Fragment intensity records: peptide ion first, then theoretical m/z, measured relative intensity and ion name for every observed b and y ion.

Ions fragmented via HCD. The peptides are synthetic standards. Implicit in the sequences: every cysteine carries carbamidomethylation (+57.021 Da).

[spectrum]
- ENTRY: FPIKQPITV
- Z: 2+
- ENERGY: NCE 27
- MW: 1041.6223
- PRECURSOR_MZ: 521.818
118.086: 13 [y1]
219.134: 83 [y2]
245.128: 18 [b2]
307.687: 1 [b5++]
332.218: 1 [y3]
356.213: 18 [b6++]
358.213: 8 [b3]
399.758: 2 [y7++]
412.755: 20 [b7++]
429.271: 13 [y4]
448.284: 100 [y8++]
463.279: 37 [b8++]
486.307: 6 [b4]
557.329: 4 [y5]
614.366: 19 [b5]
685.424: 20 [y6]
711.419: 5 [b6]
798.508: 31 [y7]
824.503: 64 [b7]
895.561: 12 [y8]
925.551: 12 [b8]

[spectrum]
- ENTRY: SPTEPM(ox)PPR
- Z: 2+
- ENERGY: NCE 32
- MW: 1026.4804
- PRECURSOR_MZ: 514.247
175.119: 2 [y1]
185.092: 24 [b2]
272.172: 1 [y2]
286.140: 9 [b3]
307.160: 35 [y5++]
369.224: 16 [y3]
371.681: 1 [y6++]
415.182: 13 [b4]
422.205: 1 [y7++]
470.731: 29 [y8++]
512.235: 1 [b5]
516.260: 3 [y4]
613.313: 100 [y5]
659.271: 2 [b6]
742.355: 19 [y6]
843.403: 32 [y7]
853.376: 2 [b8]
940.456: 1 [y8]

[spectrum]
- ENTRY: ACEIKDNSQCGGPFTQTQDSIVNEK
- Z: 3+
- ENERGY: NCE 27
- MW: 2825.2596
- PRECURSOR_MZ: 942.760
147.113: 15 [y1]
232.075: 27 [b2]
276.155: 17 [y2]
361.118: 41 [b3]
390.198: 53 [y3]
489.267: 42 [y4]
689.383: 28 [y6]
753.875: 74 [y13++]
782.386: 22 [y14++]
804.410: 46 [y7]
831.367: 20 [b7]
932.468: 44 [y8]
1033.516: 100 [y9]
1046.457: 29 [b9]
1161.575: 47 [y10]
1177.040: 19 [y21++]
1262.622: 50 [y11]
1320.531: 53 [b12]
1409.691: 17 [y12]
1506.743: 22 [y13]

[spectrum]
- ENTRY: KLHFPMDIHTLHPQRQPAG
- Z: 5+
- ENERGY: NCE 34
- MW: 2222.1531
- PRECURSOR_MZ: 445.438
147.076: 3 [y2]
190.126: 4 [b3++]
242.186: 8 [b2]
244.129: 19 [y3]
263.660: 2 [b4++]
312.187: 4 [b5++]
335.186: 2 [y9+++]
377.204: 100 [y7++]
377.707: 32 [b6++]
379.245: 49 [b3]
414.555: 17 [y11+++]
435.221: 12 [b7++]
445.733: 21 [y8++]
452.249: 7 [y12+++]
490.592: 3 [y13+++]
491.763: 6 [b8++]
502.275: 2 [y9++]
526.314: 10 [b4]
528.289: 25 [y5]
534.272: 4 [y14+++]
552.799: 17 [y10++]
560.292: 5 [b9++]
566.623: 17 [y15+++]
610.816: 4 [b10++]
621.329: 25 [y11++]
656.347: 35 [y6]
677.871: 10 [y12++]
735.384: 17 [y13++]
735.887: 17 [b12++]
753.400: 95 [y7]
754.407: 36 [b6]
800.904: 16 [y14++]
849.431: 3 [y15++]
869.434: 6 [b7]
890.459: 18 [y8]
982.518: 3 [b8]
1003.543: 6 [y9]
1104.591: 6 [y10]

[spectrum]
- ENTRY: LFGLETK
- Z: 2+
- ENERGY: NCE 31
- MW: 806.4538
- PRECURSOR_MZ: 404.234
147.113: 15 [y1]
248.160: 40 [y2]
261.160: 9 [b2]
318.181: 6 [b3]
347.692: 3 [y6++]
377.203: 10 [y3]
490.287: 7 [y4]
547.309: 100 [y5]
694.377: 64 [y6]

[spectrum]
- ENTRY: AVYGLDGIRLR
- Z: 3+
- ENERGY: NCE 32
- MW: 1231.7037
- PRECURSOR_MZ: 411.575
171.113: 11 [b2]
175.119: 8 [y1]
222.656: 1 [y3++]
279.198: 1 [y4++]
288.203: 3 [y2]
307.708: 53 [y5++]
334.176: 1 [b3]
365.222: 3 [y6++]
421.764: 5 [y7++]
444.304: 1 [y3]
450.275: 38 [y8++]
531.806: 100 [y9++]
557.388: 1 [y4]
581.341: 5 [y10++]
614.410: 3 [y5]
729.437: 2 [y6]
842.521: 1 [y7]
899.542: 2 [y8]

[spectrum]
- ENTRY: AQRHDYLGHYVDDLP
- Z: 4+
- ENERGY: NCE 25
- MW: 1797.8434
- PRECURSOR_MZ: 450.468
116.071: 77 [y1]
304.649: 7 [b5++]
356.204: 2 [b3]
386.180: 5 [b6++]
414.532: 4 [b10+++]
442.722: 2 [b7++]
447.555: 6 [b11+++]
485.897: 10 [b12+++]
493.263: 2 [b4]
524.239: 100 [b13+++]
539.763: 20 [b9++]
608.290: 5 [b5]
621.294: 13 [b10++]
670.828: 9 [b11++]
728.342: 6 [b12++]
785.855: 98 [b13++]
884.437: 3 [b7]
941.459: 3 [b8]
1078.518: 1 [b9]

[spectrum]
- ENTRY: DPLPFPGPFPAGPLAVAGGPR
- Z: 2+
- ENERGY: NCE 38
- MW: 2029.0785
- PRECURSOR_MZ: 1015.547
175.119: 3 [y1]
213.087: 28 [b2]
272.172: 2 [y2]
326.171: 18 [b3]
329.193: 2 [y3]
386.215: 7 [y4]
423.224: 15 [b4]
457.252: 9 [y5]
531.806: 26 [y12++]
556.320: 9 [y6]
570.292: 3 [b5]
605.341: 5 [y13++]
627.357: 6 [y7]
653.867: 3 [y14++]
682.378: 3 [y15++]
730.904: 24 [y16++]
804.438: 3 [y17++]
837.494: 18 [y9]
894.516: 25 [y10]
965.553: 17 [y11]
1062.605: 100 [y12]
1209.674: 8 [y13]
1306.727: 18 [y14]
1363.748: 17 [y15]
1460.801: 48 [y16]
1607.869: 6 [y17]
1704.922: 8 [y18]